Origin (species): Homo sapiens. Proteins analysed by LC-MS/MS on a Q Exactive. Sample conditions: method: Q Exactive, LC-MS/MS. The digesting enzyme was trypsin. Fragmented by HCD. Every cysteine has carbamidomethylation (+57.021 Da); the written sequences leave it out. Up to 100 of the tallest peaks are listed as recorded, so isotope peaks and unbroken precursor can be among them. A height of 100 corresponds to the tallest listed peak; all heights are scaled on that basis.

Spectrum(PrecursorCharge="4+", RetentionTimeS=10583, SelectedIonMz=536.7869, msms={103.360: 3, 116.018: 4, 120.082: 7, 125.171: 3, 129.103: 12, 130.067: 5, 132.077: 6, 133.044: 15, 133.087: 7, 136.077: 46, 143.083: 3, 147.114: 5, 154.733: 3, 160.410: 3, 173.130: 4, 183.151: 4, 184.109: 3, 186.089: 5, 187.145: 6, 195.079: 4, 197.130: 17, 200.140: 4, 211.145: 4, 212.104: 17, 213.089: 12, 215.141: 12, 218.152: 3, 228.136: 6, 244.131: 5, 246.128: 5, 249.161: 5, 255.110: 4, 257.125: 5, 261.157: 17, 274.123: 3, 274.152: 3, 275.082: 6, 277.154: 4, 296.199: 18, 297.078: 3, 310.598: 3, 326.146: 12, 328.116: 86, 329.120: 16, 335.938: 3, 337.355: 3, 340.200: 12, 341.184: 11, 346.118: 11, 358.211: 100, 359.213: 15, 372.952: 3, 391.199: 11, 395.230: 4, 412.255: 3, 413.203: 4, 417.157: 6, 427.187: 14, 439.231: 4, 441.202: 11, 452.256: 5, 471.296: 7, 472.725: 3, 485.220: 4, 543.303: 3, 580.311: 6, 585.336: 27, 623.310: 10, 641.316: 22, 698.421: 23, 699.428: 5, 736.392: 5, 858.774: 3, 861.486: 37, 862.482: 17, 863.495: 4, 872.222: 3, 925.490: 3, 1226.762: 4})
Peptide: LTVPDDIAANCIYLNIPNK
Confidence: 99%
Calculated monoisotopic mass: 2143.0983 Da
Share of listed intensity explained: 84%
Observed mass: 2143.118 Da
Residues the ladder does not order: L1-T2, V3-D6, I7-I12
Assignments: 129.103 y1-H2O, 133.044 imm(C(cam)), 136.077 imm(Y), 143.083 internal AA, 147.114 y1, 183.151 internal IP-CO, 184.109 internal PN-CO, 186.089 internal AN, 187.145 a2, 197.130 b2-H2O, 200.140 internal LN-CO, 211.145 internal IP, 212.104 internal PN, 213.089 internal PD, 215.141 b2, 228.136 internal LN, 244.131 y2-NH3, 246.128 internal CI-CO, 249.161 internal IY-CO, 257.125 internal AAN, 261.157 y2, 274.123 internal CI, 275.082 internal NC, 277.154 internal IY, 296.199 b3-H2O, 328.116 internal PDD, 329.120 internal PDD isotope, 340.200 y3-H2O, 341.184 y3-NH3, 346.118 internal ANC, 358.211 y3, 359.213 y3 isotope, 391.199 internal YLN, 413.203 internal TVPD, 417.157 internal AANC, 427.187 internal VPDD, 439.231 internal NIPN, 441.202 internal PDDI, 471.296 y4, 585.336 y5, 623.310 b6-H2O, 641.316 b6, 698.421 y6, 699.428 y6 isotope, 736.392 b7-H2O, 861.486 y7, 862.482 y7 isotope